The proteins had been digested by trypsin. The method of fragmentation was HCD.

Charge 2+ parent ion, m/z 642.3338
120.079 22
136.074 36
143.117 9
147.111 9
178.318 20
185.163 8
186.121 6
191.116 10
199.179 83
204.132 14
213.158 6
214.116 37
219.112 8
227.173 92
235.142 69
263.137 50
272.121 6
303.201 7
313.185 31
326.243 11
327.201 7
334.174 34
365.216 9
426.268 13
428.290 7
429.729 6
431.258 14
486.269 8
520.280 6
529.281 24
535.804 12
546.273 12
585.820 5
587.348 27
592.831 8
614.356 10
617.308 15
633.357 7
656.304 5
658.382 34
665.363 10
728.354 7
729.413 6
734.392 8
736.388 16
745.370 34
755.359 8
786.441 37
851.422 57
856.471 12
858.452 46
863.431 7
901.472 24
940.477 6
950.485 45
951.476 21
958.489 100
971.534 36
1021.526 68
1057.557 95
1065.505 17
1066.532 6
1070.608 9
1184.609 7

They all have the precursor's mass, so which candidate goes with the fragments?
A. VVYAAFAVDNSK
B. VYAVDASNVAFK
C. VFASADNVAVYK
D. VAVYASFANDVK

Answer: B
The matched b and y ions number 3 for A, 9 for B, 2 for C and 3 for D.

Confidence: very high
What each peak is: 120.08 Imm-F | 136.07 Imm-Y | 147.11 y(1) | 235.14 a(2) | 263.14 b(2) | 334.17 b(3) | 365.22 y(3) | 665.36 y(6) | 736.39 y(7) | 851.42 y(8) | 950.49 y(9) | 1021.53 y(10)